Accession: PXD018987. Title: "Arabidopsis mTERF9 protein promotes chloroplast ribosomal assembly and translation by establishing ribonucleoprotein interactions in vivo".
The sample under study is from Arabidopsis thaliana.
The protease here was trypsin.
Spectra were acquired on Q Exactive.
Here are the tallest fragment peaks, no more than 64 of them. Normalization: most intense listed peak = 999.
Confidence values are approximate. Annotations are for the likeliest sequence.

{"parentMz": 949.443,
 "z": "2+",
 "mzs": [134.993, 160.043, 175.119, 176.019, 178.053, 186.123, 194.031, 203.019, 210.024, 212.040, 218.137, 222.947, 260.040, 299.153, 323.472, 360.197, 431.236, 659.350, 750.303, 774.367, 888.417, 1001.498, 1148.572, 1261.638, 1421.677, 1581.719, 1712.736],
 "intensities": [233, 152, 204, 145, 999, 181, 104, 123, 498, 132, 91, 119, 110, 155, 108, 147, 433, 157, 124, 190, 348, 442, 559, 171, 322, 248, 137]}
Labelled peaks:
m/z 175.12: y1 +R
m/z 360.20: y4 +GAG
m/z 431.24: y5 +A
m/z 659.35: y7 +LD
m/z 774.37: y8 +D
m/z 888.42: y9 +N
m/z 1001.50: y10 +I
m/z 1148.57: y11 +F
m/z 1261.64: y12 +L
m/z 1421.68: y13 +C(+57.02)
m/z 1581.72: y14 +C(+57.02)
m/z 1712.74: y15 +M
m/z 186.12: b2 +GK
m/z 750.30: b6
m/z 299.15: b3-H2O
Candidates:
#1 GKMC(+57.02)C(+57.02)LFINDLDAGAGR	0.99
Mods: carbamidomethylation on C4 and carbamidomethylation on C5
Chemical formula: C78H128N24O25S3
Matched intensity: 58%
Bond coverage: 12 of 16